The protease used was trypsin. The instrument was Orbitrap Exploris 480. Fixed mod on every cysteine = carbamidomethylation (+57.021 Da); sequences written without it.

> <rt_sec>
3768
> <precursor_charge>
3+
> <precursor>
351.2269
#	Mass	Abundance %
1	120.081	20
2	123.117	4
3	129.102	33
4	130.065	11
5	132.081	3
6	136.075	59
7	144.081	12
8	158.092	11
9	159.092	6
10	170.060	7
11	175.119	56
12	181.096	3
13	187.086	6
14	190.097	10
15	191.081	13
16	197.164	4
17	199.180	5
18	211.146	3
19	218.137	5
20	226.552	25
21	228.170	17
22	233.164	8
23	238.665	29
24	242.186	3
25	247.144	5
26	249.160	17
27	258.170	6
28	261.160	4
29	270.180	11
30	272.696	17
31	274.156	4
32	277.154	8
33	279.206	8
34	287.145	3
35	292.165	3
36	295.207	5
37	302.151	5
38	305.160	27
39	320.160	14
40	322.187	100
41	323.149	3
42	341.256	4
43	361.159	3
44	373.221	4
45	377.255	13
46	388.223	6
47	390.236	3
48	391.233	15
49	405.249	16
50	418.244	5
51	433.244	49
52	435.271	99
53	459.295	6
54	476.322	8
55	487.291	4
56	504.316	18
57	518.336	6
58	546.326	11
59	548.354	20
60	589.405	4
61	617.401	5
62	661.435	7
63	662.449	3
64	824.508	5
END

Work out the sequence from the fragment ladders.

For the precursor at m/z 351.2269 in charge state 3+, the neutral mass is 1050.659 Da.

Reading from the C-terminal end, the y series starts at water plus a proton (19.018):
y1 175.119: +156.101 = R
y2 322.187: +147.068 = F
y3 435.271: +113.084 = L/I
y4 548.354: +113.083 = L/I
y5 661.435: +113.081 = L/I
y6 824.508: +163.073 = Y
The gap from the last y ion to the whole peptide (MH+) is 227.16, which corresponds to a gap (could be A + R, or K + V, in either order)

Reading the b ions from the N-terminus, with a proton (1.007) as the start:
b2 228.170: +227.163 = a gap (could be K + V, in either order)
b3 391.233: +163.063 = Y
b4 504.316: +113.083 = L/I
b5 617.401: +113.085 = L/I
From the final b ion to the whole peptide (MH+ minus water): 416.25 = residues not identified by this step

So far the sequence reads <227.163>YLLLFR, with masses in place of the unread parts. Mass does not tell L from I, so L stands for either.

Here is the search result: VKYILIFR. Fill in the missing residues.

VK accounts for the 227.163 gap (calc. 227.163).
Total: 1050.659 Da calculated, 1050.659 Da from the precursor.

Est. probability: 0.99
Fragment matches: 120.08 immonium F; 136.08 immonium Y; 158.09 y1-NH3; 175.12 y1; 211.15 b2-NH3; 218.14 y3 2+; 228.17 b2; 233.16 internal IF-CO; 249.16 internal YI-CO; 261.16 internal IF; 277.15 internal YI; 292.17 internal KY; 305.16 y2-NH3; 322.19 y2; 373.22 b3-H2O; 390.24 internal YIL; 391.23 b3; 405.25 internal KYI; 418.24 y3-NH3; 435.27 y3; 476.32 a4; 487.29 b4-NH3; 504.32 b4; 518.34 internal KYIL; 548.35 y4; 589.41 a5; 617.40 b5; 661.44 y5; 824.51 y6